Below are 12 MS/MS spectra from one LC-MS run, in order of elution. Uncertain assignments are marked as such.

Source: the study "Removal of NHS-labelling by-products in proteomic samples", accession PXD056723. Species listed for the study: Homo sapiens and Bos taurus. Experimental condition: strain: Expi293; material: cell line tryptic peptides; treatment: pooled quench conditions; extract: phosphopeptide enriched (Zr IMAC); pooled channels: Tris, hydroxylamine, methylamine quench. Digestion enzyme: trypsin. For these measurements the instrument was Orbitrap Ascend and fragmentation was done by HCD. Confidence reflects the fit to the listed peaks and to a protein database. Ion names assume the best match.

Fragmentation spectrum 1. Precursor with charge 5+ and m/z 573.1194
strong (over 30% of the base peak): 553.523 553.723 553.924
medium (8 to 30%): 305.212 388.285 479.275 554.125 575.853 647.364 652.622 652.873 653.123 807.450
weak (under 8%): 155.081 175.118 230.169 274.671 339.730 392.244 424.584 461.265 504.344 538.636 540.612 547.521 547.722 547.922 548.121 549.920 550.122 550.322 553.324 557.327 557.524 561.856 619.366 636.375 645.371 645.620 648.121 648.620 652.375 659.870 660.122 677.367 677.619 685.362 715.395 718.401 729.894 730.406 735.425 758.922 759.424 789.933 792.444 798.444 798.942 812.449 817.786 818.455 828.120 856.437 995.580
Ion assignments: 175.118 is y1 | 305.212 is cleaved tag | 339.730 is y3^2+ | 392.244 is b1 | 461.265 is b2-H2O | 479.275 is b2 | 553.523 is precursor-H3PO4^5+ | 553.723 is precursor-H3PO4^5+ isotope | 553.924 is precursor-H3PO4^5+ 2nd isotope | 554.125 is precursor-H3PO4^5+ 3rd isotope | 575.853 is b6^2+ | 619.366 is a4 | 636.375 is y9-H3PO4^2+ | 647.364 is b4 | 685.362 is y9^2+ | 715.395 is y14^3+ | 718.401 is b5 | 730.406 is y11-H3PO4^2+ | 758.922 is y12-H3PO4^2+ | 759.424 is y12-H3PO4^2+ isotope | 807.450 is y13-H3PO4^2+ | 856.437 is y13^2+
Possible sequences:
1) [TMTpro]-SSPAAK[TMTpro]PGSTPSRPSS[Phospho]AK[TMTpro]R [40%]
2) [TMTpro]-SSPAAK[TMTpro]PGSTPS[Phospho]RPSSAK[TMTpro]R [30%]
3) [TMTpro]-SSPAAK[TMTpro]PGSTPSRPS[Phospho]SAK[TMTpro]R [25%]
Localization is not certain.
Protein: Microtubule-associated protein RP/EB family member 2 (MAPRE2, Q15555) | Residues: 208-226 | Taxon: Homo sapiens

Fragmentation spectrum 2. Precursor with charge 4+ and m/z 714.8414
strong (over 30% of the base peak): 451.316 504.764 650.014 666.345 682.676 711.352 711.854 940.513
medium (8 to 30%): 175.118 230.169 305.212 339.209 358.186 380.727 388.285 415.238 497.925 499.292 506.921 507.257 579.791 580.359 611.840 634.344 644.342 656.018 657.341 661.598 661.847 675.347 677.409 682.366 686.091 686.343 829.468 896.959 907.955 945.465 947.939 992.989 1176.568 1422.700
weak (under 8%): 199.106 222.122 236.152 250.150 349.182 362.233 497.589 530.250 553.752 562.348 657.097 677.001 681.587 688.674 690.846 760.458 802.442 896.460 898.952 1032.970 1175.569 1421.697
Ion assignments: 250.150 is b2^2+ | 305.212 is cleaved tag | 339.209 is y3^2+ | 349.182 is b4-H2O^2+ | 358.186 is b4^2+ | 362.233 is b1 | 380.727 is y4-H3PO4^2+ | 451.316 is y1 | 499.292 is b2 | 562.348 is y2-H2O | 579.791 is b8^2+ | 580.359 is y2 | 677.409 is y3 | 711.352 is b11-H3PO4^2+ | 711.854 is b11-H3PO4^2+ isotope | 947.939 is b15-NH3^2+ | 1421.697 is b11-H3PO4 | 1422.700 is b11-H3PO4 isotope
Possible sequences:
1) [TMTpro]-GHTDTEGRPPS[Phospho]PPPTST[Phospho]PEK[TMTpro] [90%]
Formula: C104[13C]14H190N28[15N]4O45P2 | Protein: Heat shock factor protein 1 (HSF1, Q00613) | Residues: 353-372 | Taxon: Homo sapiens | Stretches of unproven order: T3-D4, T5-R8, P9-T17

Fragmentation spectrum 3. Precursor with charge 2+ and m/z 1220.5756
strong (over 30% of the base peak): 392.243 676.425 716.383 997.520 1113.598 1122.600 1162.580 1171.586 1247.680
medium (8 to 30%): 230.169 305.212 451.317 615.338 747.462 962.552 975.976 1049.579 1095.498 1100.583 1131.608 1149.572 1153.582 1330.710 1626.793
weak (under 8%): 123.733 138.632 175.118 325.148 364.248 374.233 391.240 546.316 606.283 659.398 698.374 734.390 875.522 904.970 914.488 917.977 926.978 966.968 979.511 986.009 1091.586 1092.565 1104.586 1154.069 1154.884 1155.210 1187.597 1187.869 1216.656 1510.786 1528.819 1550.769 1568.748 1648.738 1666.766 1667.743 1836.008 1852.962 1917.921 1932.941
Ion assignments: 305.212 is cleaved tag | 364.248 is a1 | 392.243 is b1 | 451.317 is y1 | 546.316 is b3 | 615.338 is b4-H3PO4 | 659.398 is y3-NH3 | 676.425 is y3 | 716.383 is b5-H3PO4 | 747.462 is y4 | 875.522 is y5 | 914.488 is b7-H3PO4 | 962.552 is y6 | 975.976 is y16-H3PO4^2+ | 1049.579 is y7 | 1095.498 is b8-H3PO4 | 1171.586 is precursor-H3PO4^2+ | 1247.680 is y9 | 1330.710 is y10-H3PO4 | 1528.819 is y12-H3PO4 | 1626.793 is y12
Possible sequences:
1) [TMTpro]-SPGS[Phospho]TPTT[Phospho]PTSSQAPQK[TMTpro] [50%]
2) [TMTpro]-SPGST[Phospho]PTT[Phospho]PTSSQAPQK[TMTpro] [45%]
Localization is not certain.
Protein: Nuclear pore complex protein Nup214 (NUP214, P35658) | Residues: 430-446 | Taxon: Homo sapiens

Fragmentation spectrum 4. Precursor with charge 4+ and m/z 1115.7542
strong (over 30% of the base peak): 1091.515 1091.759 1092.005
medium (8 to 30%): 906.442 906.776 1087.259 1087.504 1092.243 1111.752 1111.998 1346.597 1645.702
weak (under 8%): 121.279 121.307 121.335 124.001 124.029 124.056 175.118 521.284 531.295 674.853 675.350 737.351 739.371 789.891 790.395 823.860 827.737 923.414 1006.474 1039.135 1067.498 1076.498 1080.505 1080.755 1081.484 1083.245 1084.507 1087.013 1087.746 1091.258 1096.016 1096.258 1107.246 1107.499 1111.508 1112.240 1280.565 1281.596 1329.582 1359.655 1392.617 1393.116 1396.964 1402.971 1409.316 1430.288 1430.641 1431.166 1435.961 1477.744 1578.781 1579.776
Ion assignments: 175.118 is y1 | 521.284 is b2 | 531.295 is b7^2+ | 674.853 is b10^2+ | 675.350 is b10^2+ isotope | 737.351 is y6 | 739.371 is b11^2+ | 789.891 is b12^2+ | 790.395 is b12^2+ isotope | 1081.484 is y9 | 1091.258 is precursor-H3PO4^4+ | 1329.582 is y11-NH3 | 1346.597 is y11 | 1392.617 is y26-H3PO4^2+ | 1393.116 is y26-H3PO4^2+ isotope | 1477.744 is b11 | 1578.781 is b12 | 1579.776 is b12 isotope | 1645.702 is y14
Possible sequences:
1) [TMTpro]-TDRVGVEASEETPQTSSSSARPGT[Phospho]PSDHQSQEASQFER [25%]
2) [TMTpro]-TDRVGVEASEETPQTS[Phospho]SSSARPGTPSDHQSQEASQFER [15%]
3) [TMTpro]-TDRVGVEASEETPQTSS[Phospho]SSARPGTPSDHQSQEASQFER [15%]
4) [TMTpro]-TDRVGVEASEETPQTSSSS[Phospho]ARPGTPSDHQSQEASQFER [15%]
Localization is not certain.

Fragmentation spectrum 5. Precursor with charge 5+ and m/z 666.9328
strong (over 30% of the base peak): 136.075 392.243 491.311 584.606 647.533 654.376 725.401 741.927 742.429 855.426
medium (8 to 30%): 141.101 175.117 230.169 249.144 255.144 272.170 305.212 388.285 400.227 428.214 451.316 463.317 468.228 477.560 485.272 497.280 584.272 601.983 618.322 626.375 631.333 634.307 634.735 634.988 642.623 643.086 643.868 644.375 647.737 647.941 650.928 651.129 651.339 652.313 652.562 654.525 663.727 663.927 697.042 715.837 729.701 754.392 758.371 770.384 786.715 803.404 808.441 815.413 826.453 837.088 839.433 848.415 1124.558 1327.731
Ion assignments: 136.075 is immonium Y | 175.117 is y1 | 255.144 is y2-NH3 | 272.170 is y2 | 305.212 is cleaved tag | 392.243 is b1 | 400.227 is y3 | 463.317 is a2 | 491.311 is b2 | 626.375 is a3 | 643.868 is y8^2+ | 644.375 is y8^2+ isotope | 654.376 is b3 | 741.927 is y10^2+ | 742.429 is y10^2+ isotope | 786.715 is y17^3+ | 808.441 is b5-H2O | 826.453 is b5
Possible sequences:
1) [TMTpro]-SVYATM[Oxidation]GDHENRS[Phospho]PVK[TMTpro]EPVEQPR [98%]
Formula: C127[13C]14H227N36[15N]4O48PS | Protein: Msx2-interacting protein (SPEN, Q96T58) | Residues: 1906-1928 | Taxon: Homo sapiens | Stretches of unproven order: A4-T5, G7-S13, P14-V15, K16-E20

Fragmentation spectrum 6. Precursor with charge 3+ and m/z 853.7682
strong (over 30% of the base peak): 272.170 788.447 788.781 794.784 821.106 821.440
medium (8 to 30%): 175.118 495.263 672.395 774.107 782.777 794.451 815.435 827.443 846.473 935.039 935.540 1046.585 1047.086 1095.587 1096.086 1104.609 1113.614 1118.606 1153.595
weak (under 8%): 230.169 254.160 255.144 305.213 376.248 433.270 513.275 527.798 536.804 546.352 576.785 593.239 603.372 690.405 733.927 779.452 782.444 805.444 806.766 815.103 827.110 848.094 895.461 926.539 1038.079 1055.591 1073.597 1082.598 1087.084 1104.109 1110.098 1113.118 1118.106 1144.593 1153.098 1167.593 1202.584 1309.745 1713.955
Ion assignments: 175.118 is y1 | 254.160 is y2-H2O | 255.144 is y2-NH3 | 272.170 is y2 | 305.213 is cleaved tag | 376.248 is b1 | 433.270 is b2 | 495.263 is y5-H3PO4 | 527.798 is b8-H3PO4^2+ | 546.352 is b3 | 576.785 is b8^2+ | 593.239 is y5 | 603.372 is b4 | 672.395 is b5-H3PO4 | 821.106 is precursor-H3PO4^3+ | 821.440 is precursor-H3PO4^3+ isotope | 846.473 is y13-H3PO4^2+ | 848.094 is precursor-NH3^3+ | 895.461 is y13^2+ | 935.039 is b13-H3PO4^2+ | 935.540 is b13-H3PO4^2+ isotope | 1309.745 is y10-H3PO4
Possible sequences:
1) [TMTpro]-AGLGS[Phospho]PERPPK[TMTpro]TSPGS[Phospho]PR [95%]
Formula: C92[13C]14H179N27[15N]4O37P2 | Protein: Coiled-coil domain-containing protein 86 (CCDC86, Q9H6F5) | Residues: 54-71 | Taxon: Homo sapiens | Stretches of unproven order: P6-R8, P9-S13, P14-S16

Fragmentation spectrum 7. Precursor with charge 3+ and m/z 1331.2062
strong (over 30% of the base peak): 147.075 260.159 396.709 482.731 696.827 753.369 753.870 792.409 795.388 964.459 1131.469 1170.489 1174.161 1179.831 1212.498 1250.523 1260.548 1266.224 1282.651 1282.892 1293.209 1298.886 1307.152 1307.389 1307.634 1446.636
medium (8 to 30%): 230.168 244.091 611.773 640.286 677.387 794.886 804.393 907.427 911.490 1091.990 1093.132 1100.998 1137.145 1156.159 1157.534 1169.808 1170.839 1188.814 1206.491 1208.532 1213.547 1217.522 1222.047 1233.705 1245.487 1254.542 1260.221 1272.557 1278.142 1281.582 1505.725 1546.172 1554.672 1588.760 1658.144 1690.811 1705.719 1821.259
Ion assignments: 147.075 is y1 | 244.091 is internal DGA | 260.159 is y2 | 396.709 is b4^2+ | 482.731 is b6^2+ | 611.773 is b8^2+ | 640.286 is b9^2+ | 677.387 is b3 | 696.827 is b10^2+ | 753.369 is b11^2+ | 753.870 is b11^2+ isotope | 792.409 is b4 | 794.886 is b12-H3PO4^2+ | 795.388 is b12-H3PO4^2+ isotope | 964.459 is b6 | 1505.725 is b11 | 1588.760 is b12-H3PO4
Possible sequences:
1) [TMTpro]-TRDDGDEEGLLT[Phospho]HSEEELEHS[Phospho]QDTDADDGALQ [40%]
2) [TMTpro]-TRDDGDEEGLLT[Phospho]HSEEELEHSQDT[Phospho]DADDGALQ [25%]
3) [TMTpro]-TRDDGDEEGLLT[Phospho]HS[Phospho]EEELEHSQDTDADDGALQ [20%]
Localization is not certain.
Protein: RNA-binding protein Raly (RALY, Q9UKM9) | Residues: 275-306 | Taxon: Homo sapiens

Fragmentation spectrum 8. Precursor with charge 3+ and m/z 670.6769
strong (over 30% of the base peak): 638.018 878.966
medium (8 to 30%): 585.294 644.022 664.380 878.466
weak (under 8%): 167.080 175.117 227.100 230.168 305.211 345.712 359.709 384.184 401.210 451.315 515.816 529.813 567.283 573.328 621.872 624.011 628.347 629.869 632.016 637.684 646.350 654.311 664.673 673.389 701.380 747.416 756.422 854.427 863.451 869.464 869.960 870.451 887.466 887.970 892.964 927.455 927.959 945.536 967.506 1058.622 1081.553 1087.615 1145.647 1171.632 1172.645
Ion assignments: 175.117 is y1 | 227.100 is internal PE | 305.211 is cleaved tag | 359.709 is b4^2+ | 384.184 is y3-NH3 | 401.210 is y3 | 529.813 is b8^2+ | 567.283 is y5-H2O | 573.328 is b9^2+ | 585.294 is y5 | 629.869 is b10^2+ | 638.018 is precursor-H3PO4^3+ | 654.311 is y6-H3PO4 | 664.380 is b11-H3PO4^2+ | 664.673 is precursor-H2O^3+ | 701.380 is b4-NH3 | 756.422 is b13-H3PO4^2+ | 854.427 is y8-H3PO4 | 869.464 is b15-H3PO4^2+ | 869.960 is b15-H3PO4^2+ isotope | 945.536 is b7 | 967.506 is y9-H3PO4 | 1058.622 is b8 | 1081.553 is y11-H3PO4 | 1145.647 is b9
Possible sequences:
1) [TMTpro]-ARGEIGGLSLS[Phospho]PSPER [98%]
Formula: C76[13C]7H142N23[15N]2O30P | Protein: Scavenger receptor class F member 2 (SCARF2, Q96GP6) | Residues: 641-656 | Taxon: Homo sapiens | Stretches of unproven order: A1-E4, I5-G7, P12-S13, P14-E15

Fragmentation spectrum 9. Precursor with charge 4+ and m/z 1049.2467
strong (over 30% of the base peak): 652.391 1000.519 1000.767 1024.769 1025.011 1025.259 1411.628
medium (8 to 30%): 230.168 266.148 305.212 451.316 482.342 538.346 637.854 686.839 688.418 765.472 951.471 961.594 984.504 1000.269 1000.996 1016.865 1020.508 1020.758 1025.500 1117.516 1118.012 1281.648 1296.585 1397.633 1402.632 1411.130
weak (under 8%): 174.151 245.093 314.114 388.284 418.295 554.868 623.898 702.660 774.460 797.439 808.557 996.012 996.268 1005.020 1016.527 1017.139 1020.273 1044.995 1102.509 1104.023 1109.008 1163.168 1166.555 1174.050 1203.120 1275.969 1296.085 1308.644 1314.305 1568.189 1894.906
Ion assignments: 305.212 is cleaved tag | 418.295 is b1 | 482.342 is b3^2+ | 623.898 is b6^2+ | 688.418 is b7^2+ | 797.439 is y8^2+ | 1024.769 is precursor-H3PO4^4+ | 1025.011 is precursor-H3PO4^4+ isotope | 1025.259 is precursor-H3PO4^4+ 2nd isotope | 1044.995 is precursor-NH3^4+
Possible sequences:
1) [TMTpro]-LLK[TMTpro]PGEEPS[Phospho]EY[Phospho]TDEEDTK[TMTpro]DHNK[TMTpro]QD [25%]
2) [TMTpro]-LLK[TMTpro]PGEEPS[Phospho]EYT[Phospho]DEEDTK[TMTpro]DHNK[TMTpro]QD [25%]
3) [TMTpro]-LLK[TMTpro]PGEEPSEY[Phospho]T[Phospho]DEEDTK[TMTpro]DHNK[TMTpro]QD [10%]
Localization is not certain.

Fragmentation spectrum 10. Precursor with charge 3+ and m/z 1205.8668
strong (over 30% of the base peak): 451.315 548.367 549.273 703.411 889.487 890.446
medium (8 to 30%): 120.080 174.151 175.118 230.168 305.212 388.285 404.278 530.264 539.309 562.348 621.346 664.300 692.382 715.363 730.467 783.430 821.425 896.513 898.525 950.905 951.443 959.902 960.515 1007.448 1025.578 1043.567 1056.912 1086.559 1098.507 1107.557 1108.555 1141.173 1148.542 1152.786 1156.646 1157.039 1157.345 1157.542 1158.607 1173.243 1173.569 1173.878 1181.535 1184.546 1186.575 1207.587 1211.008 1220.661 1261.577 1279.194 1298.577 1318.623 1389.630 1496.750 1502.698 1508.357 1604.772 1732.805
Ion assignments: 120.080 is immonium F | 305.212 is cleaved tag | 451.315 is y1 | 548.367 is y2 | 621.346 is b4 | 692.382 is b5 | 715.363 is y3 | 730.467 is y4-H3PO4 | 821.425 is b6 | 890.446 is b7-H3PO4 | 960.515 is y6-H3PO4 | 1086.559 is b9-H3PO4 | 1107.557 is y7-H3PO4 | 1108.555 is y7-H3PO4 isotope | 1184.546 is b9 | 1318.623 is y8
Possible sequences:
1) [TMTpro]-GSATAES[Phospho]PVAC[Carbamidomethyl]SNSC[Carbamidomethyl]SSFILM[Oxidation]DDLS[Phospho]PK[TMTpro] [90%]
Formula: C132[13C]14H239N33[15N]4O58P2S3 | Protein: PABIR family member 2 (PABIR2, Q7Z309) | Residues: 221-247 | Taxon: Homo sapiens | Stretches of unproven order: G1-T4, S7-V9, A10-I19, L20-L24

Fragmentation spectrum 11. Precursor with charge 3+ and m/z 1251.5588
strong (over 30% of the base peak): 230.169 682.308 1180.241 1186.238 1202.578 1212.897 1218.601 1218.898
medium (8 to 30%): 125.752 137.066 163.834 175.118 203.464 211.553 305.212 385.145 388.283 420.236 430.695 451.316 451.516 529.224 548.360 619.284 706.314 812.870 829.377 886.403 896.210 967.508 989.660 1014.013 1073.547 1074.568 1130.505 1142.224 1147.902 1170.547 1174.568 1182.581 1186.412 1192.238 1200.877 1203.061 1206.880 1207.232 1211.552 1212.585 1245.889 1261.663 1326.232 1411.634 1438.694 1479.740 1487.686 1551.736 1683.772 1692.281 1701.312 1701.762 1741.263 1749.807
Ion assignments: 305.212 is cleaved tag | 385.145 is y3 | 420.236 is b1 | 682.308 is y6 | 829.377 is y7 | 886.403 is b5 | 967.508 is y14^2+ | 1073.547 is y16^2+ | 1218.898 is precursor-H3PO4^3+ | 1245.889 is precursor-NH3^3+ | 1261.663 is y8
Possible sequences:
1) [TMTpro]-DTYSDRS[Phospho]GSSS[Phospho]PDSEITELK[TMTpro]FPSINHD [25%]
2) [TMTpro]-DTYSDRSGS[Phospho]SS[Phospho]PDSEITELK[TMTpro]FPSINHD [20%]
3) [TMTpro]-DTYSDRSGSS[Phospho]S[Phospho]PDSEITELK[TMTpro]FPSINHD [15%]
4) [TMTpro]-DTYSDRS[Phospho]GS[Phospho]SSPDSEITELK[TMTpro]FPSINHD [5%]
Localization is not certain.

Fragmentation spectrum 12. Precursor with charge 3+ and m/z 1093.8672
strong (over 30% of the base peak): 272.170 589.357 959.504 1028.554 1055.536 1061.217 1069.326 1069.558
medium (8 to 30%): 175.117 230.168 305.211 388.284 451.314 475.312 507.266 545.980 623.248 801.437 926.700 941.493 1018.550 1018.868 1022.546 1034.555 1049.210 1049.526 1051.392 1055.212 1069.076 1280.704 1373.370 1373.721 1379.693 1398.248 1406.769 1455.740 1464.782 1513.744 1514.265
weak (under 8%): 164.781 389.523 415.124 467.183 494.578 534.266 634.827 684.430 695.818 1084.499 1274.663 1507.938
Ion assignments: 175.117 is y1 | 272.170 is y2 | 305.211 is cleaved tag | 475.312 is b2 | 589.357 is b3 | 623.248 is y5 | 695.818 is y9^2+ | 801.437 is b5 | 941.493 is b7-H2O | 959.504 is b7 | 1055.536 is y6 | 1061.217 is precursor-H3PO4^3+ | 1379.693 is y10-H3PO4 | 1455.740 is b24-H3PO4^2+
Possible sequences:
1) [TMTpro]-GLNPDGTPALSTLGGFSPAS[Phospho]K[TMTpro]PSS[Phospho]PR [55%]
2) [TMTpro]-GLNPDGTPALSTLGGFS[Phospho]PASK[TMTpro]PSS[Phospho]PR [15%]
3) [TMTpro]-GLNPDGTPALSTLGGFSPASK[TMTpro]PS[Phospho]S[Phospho]PR [5%]
Localization is not certain.